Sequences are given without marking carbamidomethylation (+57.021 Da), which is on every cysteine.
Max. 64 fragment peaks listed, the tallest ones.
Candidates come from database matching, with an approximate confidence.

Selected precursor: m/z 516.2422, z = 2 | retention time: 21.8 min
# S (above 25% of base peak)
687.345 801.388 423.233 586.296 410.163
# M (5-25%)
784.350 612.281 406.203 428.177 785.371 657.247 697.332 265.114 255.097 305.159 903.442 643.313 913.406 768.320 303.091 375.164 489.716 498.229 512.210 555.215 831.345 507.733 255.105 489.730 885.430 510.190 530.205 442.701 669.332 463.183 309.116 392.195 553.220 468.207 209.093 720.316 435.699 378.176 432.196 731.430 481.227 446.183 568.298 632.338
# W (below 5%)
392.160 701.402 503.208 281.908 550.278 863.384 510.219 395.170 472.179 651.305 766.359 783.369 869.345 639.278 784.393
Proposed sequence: ETNTYTFR [0.99]
Formula: C45H66N12O16; Bonds covered: 4 of 7; Source protein: Signal peptidase I (Fjoh_0206, A5FNI1); Position in protein: 417-424; Protein's organism: Flavobacterium johnsoniae
Assigned peaks: y3 423.233 | y4 586.296 | y5 687.345 | y6 801.388 | b4 446.183 | y2-NH3 305.159 | y3-NH3 406.203 | y5-H2O 669.332 | y6-H2O 783.369 | y6-H2O++ 392.195 | b4-H2O 428.177 | precursor-NH3++ 507.733

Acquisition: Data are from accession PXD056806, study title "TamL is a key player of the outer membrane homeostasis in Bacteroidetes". Organism of origin: Flavobacterium johnsoniae. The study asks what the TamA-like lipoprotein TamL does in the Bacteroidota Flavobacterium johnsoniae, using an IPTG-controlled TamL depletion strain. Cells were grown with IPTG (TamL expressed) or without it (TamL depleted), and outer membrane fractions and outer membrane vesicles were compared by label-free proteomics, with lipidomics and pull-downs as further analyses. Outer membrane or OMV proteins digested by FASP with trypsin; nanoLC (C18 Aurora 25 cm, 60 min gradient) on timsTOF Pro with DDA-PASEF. Experimental condition: medium: CYE medium. Protease used: trypsin. Run on timsTOF Pro.